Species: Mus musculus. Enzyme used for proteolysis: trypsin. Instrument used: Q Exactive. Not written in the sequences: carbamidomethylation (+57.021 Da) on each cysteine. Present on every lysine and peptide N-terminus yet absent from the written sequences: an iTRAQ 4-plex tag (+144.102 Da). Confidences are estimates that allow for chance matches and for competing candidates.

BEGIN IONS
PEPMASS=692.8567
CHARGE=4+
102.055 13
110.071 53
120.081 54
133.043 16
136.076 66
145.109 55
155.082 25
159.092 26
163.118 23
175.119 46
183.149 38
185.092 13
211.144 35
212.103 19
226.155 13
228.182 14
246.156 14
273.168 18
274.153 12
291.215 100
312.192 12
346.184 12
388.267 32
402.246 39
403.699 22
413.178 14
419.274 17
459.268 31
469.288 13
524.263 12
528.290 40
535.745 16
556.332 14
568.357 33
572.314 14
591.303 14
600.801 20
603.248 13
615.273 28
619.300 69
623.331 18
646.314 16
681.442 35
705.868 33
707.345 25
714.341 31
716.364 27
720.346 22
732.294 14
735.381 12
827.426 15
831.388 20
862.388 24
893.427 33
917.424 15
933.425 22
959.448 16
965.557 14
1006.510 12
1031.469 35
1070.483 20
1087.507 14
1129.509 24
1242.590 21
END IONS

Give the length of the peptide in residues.
Residues: 22.

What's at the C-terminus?
Lysine [K].

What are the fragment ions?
{"110.071": "imm. H", "133.043": "imm. C(cam)", "145.109": "whole tag", "291.215": "y1", "312.192": "int. LTP", "346.184": "b2", "402.246": "y2-NH3", "413.178": "int. PSGGN", "419.274": "y2", "459.268": "b3", "535.745": "y7-NH3++", "556.332": "y3", "591.303": "a4", "600.801": "y8++", "619.300": "b4", "705.868": "y10++", "831.388": "y5", "917.424": "b8", "959.448": "y6", "1031.469": "b9", "1070.483": "y7-NH3", "1087.507": "y7"}

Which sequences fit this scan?
NSLCPSGGNILTPLLQQDCHQK
ID confidence: confident

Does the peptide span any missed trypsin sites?
No, none.

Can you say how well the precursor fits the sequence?
The error is -0.4 ppm, given a calculated m/z of 692.8570.